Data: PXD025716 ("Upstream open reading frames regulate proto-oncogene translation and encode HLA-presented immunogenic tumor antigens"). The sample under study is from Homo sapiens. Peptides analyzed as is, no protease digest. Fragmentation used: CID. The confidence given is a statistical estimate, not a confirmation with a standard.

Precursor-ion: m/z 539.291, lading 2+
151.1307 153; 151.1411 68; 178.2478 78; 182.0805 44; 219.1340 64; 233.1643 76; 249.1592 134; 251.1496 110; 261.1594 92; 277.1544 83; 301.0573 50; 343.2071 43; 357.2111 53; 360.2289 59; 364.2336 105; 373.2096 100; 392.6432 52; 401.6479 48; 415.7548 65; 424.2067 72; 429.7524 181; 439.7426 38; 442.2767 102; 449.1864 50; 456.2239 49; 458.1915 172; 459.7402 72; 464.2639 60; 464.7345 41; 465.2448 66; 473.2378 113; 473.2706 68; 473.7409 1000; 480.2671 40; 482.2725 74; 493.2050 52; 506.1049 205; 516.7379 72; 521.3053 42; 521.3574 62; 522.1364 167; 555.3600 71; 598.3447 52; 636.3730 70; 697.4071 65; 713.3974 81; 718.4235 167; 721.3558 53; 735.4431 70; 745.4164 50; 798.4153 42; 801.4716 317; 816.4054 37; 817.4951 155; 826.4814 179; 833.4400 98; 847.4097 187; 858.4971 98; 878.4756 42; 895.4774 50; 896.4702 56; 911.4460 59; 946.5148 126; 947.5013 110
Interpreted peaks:
  713.3974 y_6
  826.4814 y_7
  482.2725 y_8^2
  847.4097 b_7
  424.2067 b_7^2
  473.7409 b_8^2
  473.2706 y_8-H2O^2
  464.7345 b_8-H2O^2
Best match: NHLTYFAVL
Match probability: 0.75
Next best: LFVTHFNSL (0.10); none of these (0.15)
More than one peptide fits the precursor and some of the fragments.